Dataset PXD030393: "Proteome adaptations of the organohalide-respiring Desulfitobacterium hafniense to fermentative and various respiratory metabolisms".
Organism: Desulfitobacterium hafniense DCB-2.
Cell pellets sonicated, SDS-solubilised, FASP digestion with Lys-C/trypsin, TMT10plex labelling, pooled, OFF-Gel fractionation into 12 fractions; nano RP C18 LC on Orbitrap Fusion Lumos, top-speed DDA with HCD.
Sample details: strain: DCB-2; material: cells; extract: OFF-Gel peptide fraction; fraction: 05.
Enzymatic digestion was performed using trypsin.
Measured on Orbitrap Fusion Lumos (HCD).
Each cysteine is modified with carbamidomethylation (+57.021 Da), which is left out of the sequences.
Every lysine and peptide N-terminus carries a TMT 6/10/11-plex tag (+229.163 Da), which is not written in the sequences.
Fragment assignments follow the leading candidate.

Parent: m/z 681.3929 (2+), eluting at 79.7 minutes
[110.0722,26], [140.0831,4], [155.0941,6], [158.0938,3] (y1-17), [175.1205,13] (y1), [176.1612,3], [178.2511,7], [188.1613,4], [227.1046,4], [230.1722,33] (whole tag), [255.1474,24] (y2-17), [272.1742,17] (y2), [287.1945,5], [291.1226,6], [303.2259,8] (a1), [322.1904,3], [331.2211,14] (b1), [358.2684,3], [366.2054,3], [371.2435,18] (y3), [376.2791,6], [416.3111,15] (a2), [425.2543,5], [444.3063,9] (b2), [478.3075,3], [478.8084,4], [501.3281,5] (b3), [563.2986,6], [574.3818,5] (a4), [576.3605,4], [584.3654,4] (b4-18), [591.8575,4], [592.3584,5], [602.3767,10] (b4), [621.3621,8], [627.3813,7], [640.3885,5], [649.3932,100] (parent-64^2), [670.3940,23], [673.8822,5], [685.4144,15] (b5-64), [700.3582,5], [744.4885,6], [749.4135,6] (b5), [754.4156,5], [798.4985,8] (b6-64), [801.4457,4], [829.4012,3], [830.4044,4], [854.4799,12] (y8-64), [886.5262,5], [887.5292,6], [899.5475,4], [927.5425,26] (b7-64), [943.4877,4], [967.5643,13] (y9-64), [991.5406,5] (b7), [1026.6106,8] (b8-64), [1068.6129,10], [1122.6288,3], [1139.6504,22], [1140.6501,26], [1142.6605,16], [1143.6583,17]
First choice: TIGTM(+15.99)IEVPR
Match confidence: confident, 99%
Modified residues: oxidation on M5
Molecular formula: C56[13C]4H105N14[15N]O18S
Calculated monoisotopic mass: 1360.7587 Da
Error: +9.2 ppm
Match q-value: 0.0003
Source protein: Pyruvate, phosphate dikinase (Dhaf_4251, B8FUI7)
Species: Desulfitobacterium hafniense
Order not shown by the fragments: I6-E7